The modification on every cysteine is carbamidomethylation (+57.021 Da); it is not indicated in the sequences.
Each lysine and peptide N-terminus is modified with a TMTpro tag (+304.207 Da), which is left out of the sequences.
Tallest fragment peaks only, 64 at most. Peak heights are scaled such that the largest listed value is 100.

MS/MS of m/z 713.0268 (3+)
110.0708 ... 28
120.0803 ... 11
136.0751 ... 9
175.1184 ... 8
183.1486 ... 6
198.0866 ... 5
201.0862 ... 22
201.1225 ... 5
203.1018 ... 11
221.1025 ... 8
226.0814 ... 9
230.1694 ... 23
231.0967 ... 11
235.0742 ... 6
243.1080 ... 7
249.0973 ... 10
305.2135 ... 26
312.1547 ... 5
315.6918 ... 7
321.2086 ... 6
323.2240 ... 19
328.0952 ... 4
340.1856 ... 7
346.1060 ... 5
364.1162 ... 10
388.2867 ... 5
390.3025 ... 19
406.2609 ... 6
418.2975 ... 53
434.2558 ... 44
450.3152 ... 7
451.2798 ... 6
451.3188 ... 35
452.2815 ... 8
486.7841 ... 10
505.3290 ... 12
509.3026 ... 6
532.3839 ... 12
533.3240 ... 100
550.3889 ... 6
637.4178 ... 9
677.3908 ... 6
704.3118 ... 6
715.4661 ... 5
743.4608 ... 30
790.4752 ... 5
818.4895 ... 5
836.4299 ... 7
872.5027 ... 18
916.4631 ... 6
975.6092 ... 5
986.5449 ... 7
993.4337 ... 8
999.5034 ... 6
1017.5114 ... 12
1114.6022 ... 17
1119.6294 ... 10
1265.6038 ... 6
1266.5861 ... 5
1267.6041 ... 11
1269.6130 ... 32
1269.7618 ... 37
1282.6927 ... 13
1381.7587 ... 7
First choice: EVPLENQLQSM[Oxidation]EVTEA, 90%
Monoisotopic mass: 2136.0581 Da; Share of listed intensity explained: 36%; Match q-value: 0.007; Source protein: Serine--tRNA ligase, cytoplasmic (Sars1, P26638); Position in protein: 497-512; Organism: Mus musculus; Residues whose order the peaks leave open: P3-L4, L8-A16
Peak assignments: y2-18 = 201.0862; cleaved tag = 305.2135; int. PLE = 340.1856; int. SM[Oxidation]E-18 = 346.1060; int. SM[Oxidation]E = 364.1162; a1 = 406.2609; b1 = 434.2558; a2 = 505.3290; b2 = 533.3240; a4 = 715.4661; b4 = 743.4608; b5 = 872.5027; b6 = 986.5449; b7 = 1114.6022
Probable second peptide in the scan: FGPALSVK (2+, m/z 713.95): y1 = 451.3188; b2 = 509.3026; y2 = 550.3889; y3 = 637.4178; b4 = 677.3908; b5 = 790.4752; y7 = 975.6092

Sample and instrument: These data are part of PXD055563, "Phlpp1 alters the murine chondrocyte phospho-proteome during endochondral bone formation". The material is from Mus musculus. The sample: material: chondrocytes; extract: total protein (unenriched); fraction: 10. The sample was digested using trypsin. Instrument for these spectra: Orbitrap Fusion Lumos.